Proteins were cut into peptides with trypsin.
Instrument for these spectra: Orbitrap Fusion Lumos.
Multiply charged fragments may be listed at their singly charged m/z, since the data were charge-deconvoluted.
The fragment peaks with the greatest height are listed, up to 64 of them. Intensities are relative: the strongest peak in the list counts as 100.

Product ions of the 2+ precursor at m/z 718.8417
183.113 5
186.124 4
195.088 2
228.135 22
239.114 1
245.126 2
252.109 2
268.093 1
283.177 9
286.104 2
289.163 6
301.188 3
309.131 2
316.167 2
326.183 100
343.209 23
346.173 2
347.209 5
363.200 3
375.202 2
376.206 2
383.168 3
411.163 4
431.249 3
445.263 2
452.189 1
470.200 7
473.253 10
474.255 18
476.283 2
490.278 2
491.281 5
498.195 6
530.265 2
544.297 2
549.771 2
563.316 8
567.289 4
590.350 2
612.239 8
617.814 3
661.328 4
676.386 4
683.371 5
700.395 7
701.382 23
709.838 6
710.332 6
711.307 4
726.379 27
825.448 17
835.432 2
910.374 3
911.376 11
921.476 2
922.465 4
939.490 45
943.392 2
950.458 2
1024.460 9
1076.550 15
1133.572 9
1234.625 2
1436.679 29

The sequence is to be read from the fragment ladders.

Precursor m/z = 718.8417, charge = 2+, neutral mass = 1435.669 Da.

From a start of water plus a proton (19.018), the y ions read from the C-terminal end:
y(n) 363.200: +344.182 = unidentified residues
y(n) 476.283: +113.083 = L/I
y(n) 563.316: +87.033 = S
y(n) 726.379: +163.063 = Y
y(n) 825.448: +99.069 = V
y(n) 939.490: +114.042 = N
y(n) 1076.550: +137.060 = H
y(n) 1133.572: +57.022 = G
y(n) 1234.625: +101.053 = T
How far from the last y ion to MH+? 202.05 = perhaps D + S (order unknown)

From a start of one proton (1.007), the b ions read from the N-terminal end:
b(n) 498.195: +497.188 = unidentified residues
b(n) 612.239: +114.044 = N
b(n) 711.307: +99.068 = V

The steps fix (202.05 Da)TGHNVYSL(344.182 Da), where a mass stands for residues that they leave open. Mass does not tell L from I, so L stands for either.

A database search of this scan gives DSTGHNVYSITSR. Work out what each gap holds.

- DS: calculated 202.059, observed 202.05
- TSR: calculated 344.181, observed 344.182
Total: 1435.669 Da calculated, 1435.669 Da from the precursor.

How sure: very high
Peaks accounted for:
  939.49 y8+
  1436.68 parent+
  726.38 y6+
  825.45 y7+
  1076.55 y9+
  1133.57 y10+
  612.24 b6+
  563.32 y5+
  470.20 a5+
  498.20 b5+
  710.33 parent-NH3++
  709.84 parent-H2O++
  711.31 b7+
  567.29 y10++
  922.47 y8-NH3+
  661.33 y12++
  617.81 y11++
  383.17 STGH internal
  363.20 y3+
  286.10 b3-H2O+
  346.17 y3-NH3+
  943.39 b9-H2O+
  245.13 y2-NH3+
  921.48 y8-H2O+
  1234.63 y11+
  309.13 GHN internal
  530.27 y9-NH3++
  476.28 y4+